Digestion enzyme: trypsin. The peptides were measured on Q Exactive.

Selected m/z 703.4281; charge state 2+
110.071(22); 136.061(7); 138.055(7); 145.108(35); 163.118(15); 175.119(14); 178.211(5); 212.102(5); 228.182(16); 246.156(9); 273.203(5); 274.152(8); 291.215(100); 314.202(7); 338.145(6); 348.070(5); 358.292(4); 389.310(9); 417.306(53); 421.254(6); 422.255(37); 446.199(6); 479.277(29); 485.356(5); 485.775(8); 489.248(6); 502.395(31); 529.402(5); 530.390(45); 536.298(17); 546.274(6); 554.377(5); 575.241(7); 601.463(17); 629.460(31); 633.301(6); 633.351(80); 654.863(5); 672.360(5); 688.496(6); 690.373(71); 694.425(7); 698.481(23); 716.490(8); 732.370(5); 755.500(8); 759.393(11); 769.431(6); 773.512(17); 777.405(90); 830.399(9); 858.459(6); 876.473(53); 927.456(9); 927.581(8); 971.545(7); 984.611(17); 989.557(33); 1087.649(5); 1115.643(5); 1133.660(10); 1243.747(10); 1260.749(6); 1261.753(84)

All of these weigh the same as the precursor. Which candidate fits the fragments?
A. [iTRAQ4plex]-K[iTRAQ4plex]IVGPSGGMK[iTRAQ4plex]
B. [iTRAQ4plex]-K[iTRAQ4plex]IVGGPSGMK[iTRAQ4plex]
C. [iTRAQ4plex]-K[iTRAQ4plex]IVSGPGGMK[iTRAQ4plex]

Select C ([iTRAQ4plex]-K[iTRAQ4plex]IVSGPGGMK[iTRAQ4plex]). Totals of matched b and y ions: 13 for A, 12 for B and 17 for C.

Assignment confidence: 99%
Assigned peaks: 145.108 cleaved tag, 212.102 int. GPG, 273.203 y1-H2O, 291.215 y1, 389.310 a1, 417.306 b1, 422.255 y2, 479.277 y3, 502.395 a2, 530.390 b2, 536.298 y4, 601.463 a3, 629.460 b3, 633.351 y5, 688.496 a4, 690.373 y6, 694.425 p-H2O^2, 698.481 b4-H2O, 716.490 b4, 755.500 b5-H2O, 759.393 y7-H2O, 773.512 b5, 777.405 y7, 858.459 y8-H2O, 876.473 y8, 927.581 b7, 971.545 y9-H2O, 984.611 b8, 989.557 y9, 1087.649 a9, 1115.643 b9